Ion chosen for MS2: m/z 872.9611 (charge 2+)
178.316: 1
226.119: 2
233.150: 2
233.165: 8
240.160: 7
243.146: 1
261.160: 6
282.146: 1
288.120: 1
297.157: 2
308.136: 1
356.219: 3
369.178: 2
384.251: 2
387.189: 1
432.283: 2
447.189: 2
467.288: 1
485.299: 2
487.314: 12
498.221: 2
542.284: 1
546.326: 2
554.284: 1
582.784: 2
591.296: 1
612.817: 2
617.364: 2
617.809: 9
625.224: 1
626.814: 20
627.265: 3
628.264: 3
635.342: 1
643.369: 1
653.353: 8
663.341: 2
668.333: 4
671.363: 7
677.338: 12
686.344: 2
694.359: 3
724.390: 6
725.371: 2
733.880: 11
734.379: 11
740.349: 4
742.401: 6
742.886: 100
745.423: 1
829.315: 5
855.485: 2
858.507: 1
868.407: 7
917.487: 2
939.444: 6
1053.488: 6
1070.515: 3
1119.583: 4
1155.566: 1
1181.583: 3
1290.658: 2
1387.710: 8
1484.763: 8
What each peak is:
- 233.150: y2
- 432.283: y4
- 546.326: y5
- 617.364: y6
- 745.423: y7
- 858.507: y8
- 1290.658: y12
- 1387.710: y13
- 694.359: y13++
- 1484.763: y14
- 742.886: y14++
- 261.160: b2
- 733.880: y14-H2O++
- 734.379: y14-NH3++
- 1181.583: b11-H2O
- 233.165: a2
- 243.146: int(NK)
- 282.146: int(PPS)
- 369.178: int(PPSS)
- 498.221: int(PPSSE)
- 627.265: int(PPSSEE)
Sequences that fit:
* LFPPSSEELQANKATL	almost certain, 99%
Mods: none | Chemical formula: C78H125N19O26 | Calculated mass: 1743.9043 Da | Error: +1.9 ppm | Intensity explained: 52% | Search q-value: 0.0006 | Cleavage: one end was not made by the enzyme | Residues the ladder does not order: L1-F2, S5-E8, K13-A14, T15-L16

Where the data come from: Species sampled: Homo sapiens. Sample details: method: Orbitrap Fusion Lumos, chymotrypsin digest, EThcD. Proteins were digested with chymotrypsin. How were the ions fragmented? By HCD.